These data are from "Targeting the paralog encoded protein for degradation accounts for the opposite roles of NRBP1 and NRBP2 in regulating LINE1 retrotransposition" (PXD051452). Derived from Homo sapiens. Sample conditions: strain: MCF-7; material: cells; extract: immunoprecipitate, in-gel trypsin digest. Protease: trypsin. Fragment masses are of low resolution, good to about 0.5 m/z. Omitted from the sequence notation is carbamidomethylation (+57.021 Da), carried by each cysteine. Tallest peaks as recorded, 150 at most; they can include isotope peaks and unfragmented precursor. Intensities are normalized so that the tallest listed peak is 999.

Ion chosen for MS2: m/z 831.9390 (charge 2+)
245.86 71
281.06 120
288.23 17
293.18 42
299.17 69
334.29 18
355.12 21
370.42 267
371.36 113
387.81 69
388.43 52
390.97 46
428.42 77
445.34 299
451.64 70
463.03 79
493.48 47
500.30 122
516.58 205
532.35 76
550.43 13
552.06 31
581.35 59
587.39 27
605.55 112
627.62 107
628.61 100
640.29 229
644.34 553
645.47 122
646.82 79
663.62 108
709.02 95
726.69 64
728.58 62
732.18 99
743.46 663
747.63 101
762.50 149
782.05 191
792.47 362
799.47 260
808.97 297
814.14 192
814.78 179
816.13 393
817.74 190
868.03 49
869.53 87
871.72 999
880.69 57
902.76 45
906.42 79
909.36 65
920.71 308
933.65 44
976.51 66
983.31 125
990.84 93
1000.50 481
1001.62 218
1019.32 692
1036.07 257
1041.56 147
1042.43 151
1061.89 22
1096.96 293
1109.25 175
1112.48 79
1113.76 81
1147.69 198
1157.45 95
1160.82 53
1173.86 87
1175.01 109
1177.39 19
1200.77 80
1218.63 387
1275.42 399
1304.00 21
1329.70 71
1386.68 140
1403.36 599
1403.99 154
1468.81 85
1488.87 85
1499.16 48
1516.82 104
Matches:
  GIYQ(+0.98)SLEGAVQAGQLK	99%
Modified residues: deamidation on Q4
Molecular formula: C73H119N19O25
Theoretical neutral mass: 1661.8625 Da
Bonds covered: 10 of 15
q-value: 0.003
Source protein: Plectin (PLEC, Q15149)
Residues: 478-493
Species: Homo sapiens
Measured neutral mass: 1661.863 Da
Order taken from the database: G1-Y3, Q4-S5, G8-A9, Q14-L15
Ions assigned: 388.43 y3; 445.34 y4; 516.58 y5; 644.34 y6; 743.46 y7; 871.72 y9; 1000.50 y10; 1113.76 y11; 1329.70 y13; 334.29 b3; 550.43 b5; 792.47 b7; 920.71 b9; 1019.32 b10; 1147.69 b11; 1218.63 b12; 1275.42 b13; 1516.82 b15; 428.42 y4-NH3; 532.35 b5-H2O; 1386.68 b14-NH3; 1001.62 y10 M+1